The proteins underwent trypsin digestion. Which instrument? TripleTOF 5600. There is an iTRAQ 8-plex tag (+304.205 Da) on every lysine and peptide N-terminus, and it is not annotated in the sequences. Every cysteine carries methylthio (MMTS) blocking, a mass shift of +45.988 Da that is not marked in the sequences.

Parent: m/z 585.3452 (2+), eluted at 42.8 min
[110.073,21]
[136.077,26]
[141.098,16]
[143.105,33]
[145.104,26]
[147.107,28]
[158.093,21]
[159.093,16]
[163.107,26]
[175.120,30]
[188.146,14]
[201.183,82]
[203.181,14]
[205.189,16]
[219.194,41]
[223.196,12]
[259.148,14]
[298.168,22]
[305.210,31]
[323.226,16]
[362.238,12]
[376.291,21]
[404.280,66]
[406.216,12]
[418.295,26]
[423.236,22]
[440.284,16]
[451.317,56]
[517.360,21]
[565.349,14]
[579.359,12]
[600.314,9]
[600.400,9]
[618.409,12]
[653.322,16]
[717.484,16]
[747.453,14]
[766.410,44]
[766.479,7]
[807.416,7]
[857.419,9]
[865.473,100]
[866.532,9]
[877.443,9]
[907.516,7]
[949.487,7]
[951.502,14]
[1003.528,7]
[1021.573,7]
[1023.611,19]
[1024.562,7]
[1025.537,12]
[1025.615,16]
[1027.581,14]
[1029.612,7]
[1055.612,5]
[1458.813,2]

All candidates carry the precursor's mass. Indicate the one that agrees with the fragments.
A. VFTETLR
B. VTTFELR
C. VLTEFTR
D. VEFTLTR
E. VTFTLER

Candidate C, VLTEFTR.

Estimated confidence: very likely
Fragment annotation:
404.280 b1
766.410 y6
305.210 intact tag
175.120 y1
423.236 y3
158.093 y1-NH3
376.291 a1
517.360 b2
653.322 y5
747.453 b4
406.216 y3-NH3
618.409 b3
600.400 b3-H2O